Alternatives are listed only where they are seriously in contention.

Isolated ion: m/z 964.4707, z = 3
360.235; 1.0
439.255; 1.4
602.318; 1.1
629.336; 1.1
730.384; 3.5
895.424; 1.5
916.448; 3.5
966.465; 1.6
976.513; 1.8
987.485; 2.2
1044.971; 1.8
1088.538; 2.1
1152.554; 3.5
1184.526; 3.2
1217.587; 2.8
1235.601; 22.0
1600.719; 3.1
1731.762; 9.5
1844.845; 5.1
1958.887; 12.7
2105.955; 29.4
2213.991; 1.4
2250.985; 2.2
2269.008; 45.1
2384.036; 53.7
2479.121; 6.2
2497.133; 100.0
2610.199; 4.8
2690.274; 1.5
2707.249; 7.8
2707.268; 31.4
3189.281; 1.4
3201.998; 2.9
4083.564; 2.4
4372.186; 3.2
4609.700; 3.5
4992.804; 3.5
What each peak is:
mz,ion
2497.13,y22
2384.04,y21
2269.01,y20
2707.27,y24
2105.96,y19
1235.60,y12
1958.89,y18
1731.76,y16
2479.12,y22-H2O
1844.85,y17
2610.20,y23
916.45,y9
730.38,y7
1600.72,y15
1217.59,y12-H2O
987.49,y10
1088.54,y11
1044.97,y19-NH3++
439.26,internal PIID
629.34,y6
602.32,internal PIIDY
360.24,y3
Sequence: IAPIIDYFNLMSYDFTAGETGPN[+0.9840]GRK
Posterior probability: 95%
PTMs: deamidation on N23 | Formula: C131H195N31O41S | Precursor mass error: +1.9 ppm | Share of listed intensity explained: 89% | Protein: Peroxiredoxin (cotE, Q18BV5) | Position in protein: 540-565 | Protein's organism: Clostridioides difficile | Measured neutral mass: 2890.390 Da | Residues whose order the peaks leave open: I1-A2, S12-D14, G18-E19, G21-N23, G24-K26

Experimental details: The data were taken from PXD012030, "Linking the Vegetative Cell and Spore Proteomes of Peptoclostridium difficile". Sample: Clostridioides difficile 630. Digestion was done with trypsin.